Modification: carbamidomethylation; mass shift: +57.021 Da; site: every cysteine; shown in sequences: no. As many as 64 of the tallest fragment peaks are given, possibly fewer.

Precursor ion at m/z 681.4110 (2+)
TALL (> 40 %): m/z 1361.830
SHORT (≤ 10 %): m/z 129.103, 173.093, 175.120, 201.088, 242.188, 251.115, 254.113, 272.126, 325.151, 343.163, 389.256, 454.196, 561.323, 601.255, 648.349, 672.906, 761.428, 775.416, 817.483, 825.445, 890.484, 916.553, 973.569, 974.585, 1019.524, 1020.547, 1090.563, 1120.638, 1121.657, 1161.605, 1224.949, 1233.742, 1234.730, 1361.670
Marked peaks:
175.120 y1
817.483 y7
916.553 y8
973.569 y9
1120.638 y10
1233.742 y11
242.188 b2
389.256 b3
672.906 prec-NH3 2+
1361.830 prec
Peptide candidates: {"KLFGVTTLDLVR": "strong"}
Elemental formula: C63H108N16O17
Monoisotopic mass: 1360.8078 Da
Mass error: -0.3 ppm
Bond coverage: 6 of 11
Protein match: Malate dehydrogenase (A0A0B6VM41)
Location: 144-155
Precursor neutral mass: 1360.807 Da
Order not shown by the fragments: T6-V11

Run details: The sample comes from Diplonema papillatum. Experimental condition: strain: ATCC 50162; material: cells; medium: ocean salt medium with 1% horse serum and 0.04% yeast extract; time: late exponential phase. The digesting enzyme was trypsin. MS/MS acquired on LTQ Orbitrap Elite. Processing: isotope clusters collapsed and converted to charge 1; other peaks left as measured.